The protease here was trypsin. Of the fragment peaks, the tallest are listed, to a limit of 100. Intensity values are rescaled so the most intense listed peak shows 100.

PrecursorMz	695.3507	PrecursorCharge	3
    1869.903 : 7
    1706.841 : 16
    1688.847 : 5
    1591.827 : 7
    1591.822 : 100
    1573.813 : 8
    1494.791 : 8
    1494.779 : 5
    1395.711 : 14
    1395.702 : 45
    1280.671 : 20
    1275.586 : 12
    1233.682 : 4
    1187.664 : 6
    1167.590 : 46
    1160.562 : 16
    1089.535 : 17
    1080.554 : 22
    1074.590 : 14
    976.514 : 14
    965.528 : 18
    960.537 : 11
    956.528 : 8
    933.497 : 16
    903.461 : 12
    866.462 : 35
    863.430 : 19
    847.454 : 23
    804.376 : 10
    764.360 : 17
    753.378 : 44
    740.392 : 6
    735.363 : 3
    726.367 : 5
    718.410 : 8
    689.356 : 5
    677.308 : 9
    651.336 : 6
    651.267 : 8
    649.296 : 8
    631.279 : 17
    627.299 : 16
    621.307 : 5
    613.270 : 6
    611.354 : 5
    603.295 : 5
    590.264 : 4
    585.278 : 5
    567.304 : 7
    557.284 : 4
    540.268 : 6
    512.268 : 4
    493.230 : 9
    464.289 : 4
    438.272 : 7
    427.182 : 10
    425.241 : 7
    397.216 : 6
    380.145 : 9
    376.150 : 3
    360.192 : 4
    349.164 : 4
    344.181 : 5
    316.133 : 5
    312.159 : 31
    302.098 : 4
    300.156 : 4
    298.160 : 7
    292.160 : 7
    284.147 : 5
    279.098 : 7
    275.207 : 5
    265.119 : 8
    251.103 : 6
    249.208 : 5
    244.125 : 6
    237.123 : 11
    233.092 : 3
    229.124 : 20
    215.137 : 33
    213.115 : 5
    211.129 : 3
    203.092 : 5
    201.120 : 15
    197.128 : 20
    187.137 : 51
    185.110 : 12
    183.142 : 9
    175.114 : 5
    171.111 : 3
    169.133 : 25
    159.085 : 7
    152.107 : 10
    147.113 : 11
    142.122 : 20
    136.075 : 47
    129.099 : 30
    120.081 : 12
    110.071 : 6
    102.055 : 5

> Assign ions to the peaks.
147.113 y1 | 275.207 y2 | 438.272 y3 | 753.378 y6 | 866.462 y7 | 965.528 y8 | 1080.554 y9 | 1167.590 y10 | 1280.671 y11 | 1395.702 y12 | 1494.779 y13 | 1591.822 y14 | 1706.841 y15 | 1869.903 y16 | 215.137 b2 | 493.230 b4 | 689.356 b6 | 804.376 b7 | 211.129 y3-NH3++ | 735.363 y6-H2O | 1573.813 y14-H2O | 1688.847 y15-H2O | 197.128 b2-H2O | 360.192 b3-H2O | 237.123 internal-TY-CO | 251.103 internal-YD-CO | 265.119 internal-TY | 279.098 internal-YD | 376.150 internal-YDP | 380.145 internal-TYD | 425.241 internal-PVDL | 427.182 internal-DPVD | 512.268 internal-PVDLS | 627.299 internal-PVDLSD | 102.055 Imm-E | 136.075 Imm-Y

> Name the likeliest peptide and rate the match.
#1 LTYDPVDLSDVLGEEYKK, probability 99%
Likely also present: IDAGEYEFGFLK/2 at m/z 694.84, with 300.156 b3 | 464.289 y4 | 611.354 y5 | 740.392 y6 | 903.461 y7 | 1160.562 y10 | 1275.586 y11